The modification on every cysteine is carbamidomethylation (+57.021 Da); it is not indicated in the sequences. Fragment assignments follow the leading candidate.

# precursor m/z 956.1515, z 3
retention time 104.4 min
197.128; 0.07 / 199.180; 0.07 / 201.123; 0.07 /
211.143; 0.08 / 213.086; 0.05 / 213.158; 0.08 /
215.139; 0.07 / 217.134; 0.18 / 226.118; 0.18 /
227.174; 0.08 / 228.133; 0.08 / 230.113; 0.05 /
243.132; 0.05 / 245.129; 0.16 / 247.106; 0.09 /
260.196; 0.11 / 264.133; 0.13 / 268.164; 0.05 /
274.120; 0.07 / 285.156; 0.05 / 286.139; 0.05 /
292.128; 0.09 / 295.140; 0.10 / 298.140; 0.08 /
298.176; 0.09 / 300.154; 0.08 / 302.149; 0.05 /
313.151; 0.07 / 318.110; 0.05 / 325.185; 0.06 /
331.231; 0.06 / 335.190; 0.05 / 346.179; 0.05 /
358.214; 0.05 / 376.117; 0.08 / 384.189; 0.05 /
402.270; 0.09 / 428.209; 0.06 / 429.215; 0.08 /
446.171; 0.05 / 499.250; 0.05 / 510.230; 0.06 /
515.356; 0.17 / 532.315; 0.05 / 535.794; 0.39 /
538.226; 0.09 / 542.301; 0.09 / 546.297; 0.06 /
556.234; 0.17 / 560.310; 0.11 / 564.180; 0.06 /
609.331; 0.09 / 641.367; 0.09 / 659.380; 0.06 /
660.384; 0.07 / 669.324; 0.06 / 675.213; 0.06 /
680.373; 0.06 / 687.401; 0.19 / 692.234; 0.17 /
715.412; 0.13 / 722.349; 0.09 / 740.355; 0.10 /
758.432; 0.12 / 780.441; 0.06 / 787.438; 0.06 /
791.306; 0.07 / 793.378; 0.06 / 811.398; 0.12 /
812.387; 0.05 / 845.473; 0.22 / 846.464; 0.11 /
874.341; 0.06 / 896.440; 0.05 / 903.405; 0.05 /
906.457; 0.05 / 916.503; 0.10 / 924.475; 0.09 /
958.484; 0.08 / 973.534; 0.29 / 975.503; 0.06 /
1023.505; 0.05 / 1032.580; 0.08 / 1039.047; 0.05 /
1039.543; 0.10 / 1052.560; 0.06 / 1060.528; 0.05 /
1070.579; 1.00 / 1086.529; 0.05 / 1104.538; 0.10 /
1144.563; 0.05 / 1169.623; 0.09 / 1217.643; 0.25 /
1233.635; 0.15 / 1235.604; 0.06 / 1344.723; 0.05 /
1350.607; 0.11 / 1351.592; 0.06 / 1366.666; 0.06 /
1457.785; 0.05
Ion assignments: y(2) +LK 260.196, y(3) +A 331.231, y(4) +A 402.270, y(5) +L 515.356, y(7) +GD 687.401, y(8) +A 758.432, y(9) +S 845.473, y(10) +A 916.503, y(11) +G 973.534, y(12) +P 1070.579, y(12)²⁺ 535.794, y(13) +F 1217.643, y(13)²⁺ 609.331, b(2) +LM 245.129, b(3) +T 346.179, b(5) +TL 560.310, b(6) +V 659.380, b(7) +Q 787.438, b(9) +GM 975.503, b(10) +E 1104.538, b(12) +MD 1350.607, y(12)-H2O 1052.560, b(4)-H2O 429.215, b(5)-H2O 542.301, b(6)-H2O 641.367, b(9)-NH3 958.484, b(10)-H2O 1086.529, a(2) 217.134, a(5) 532.315, int(TL-H2O) 197.128, int(LS) 201.123, int(LV) 213.158, int(TL) 215.139, int(PGA) 226.118, int(VQ) 228.133, int(ASA) 230.113, int(VQG) 285.156, int(GDL) 286.139, int(DLA) 300.154, int(FPG) 302.149, int(PGAS) 313.151, int(GME) 318.110, int(EMD) 376.117, int(PGASA) 384.189, int(QGME) 446.171
Matches:
  LMTTLVQGMEMDLSVFPGASAGDLAALK 0.99
Formula: C125H208N30O40S3 | Error: +0.0 ppm | Share of listed intensity explained: 58% | Backbone bonds with an ion: 19 of 27 | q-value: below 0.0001

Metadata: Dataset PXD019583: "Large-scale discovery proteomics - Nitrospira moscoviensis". The sample material stems from Nitrospira moscoviensis. Sample details: run type: fraction series; strain: M-1; genome: NZ_CP011801.1; material: cells; medium: NOB mineral salts medium with nitrite; setting: membrane bioreactor, steady state; extract: soluble protein fraction, high pH reversed-phase fractionated; fraction: high pH fraction 8. For digestion, trypsin was used. Spectrometer: Q Exactive.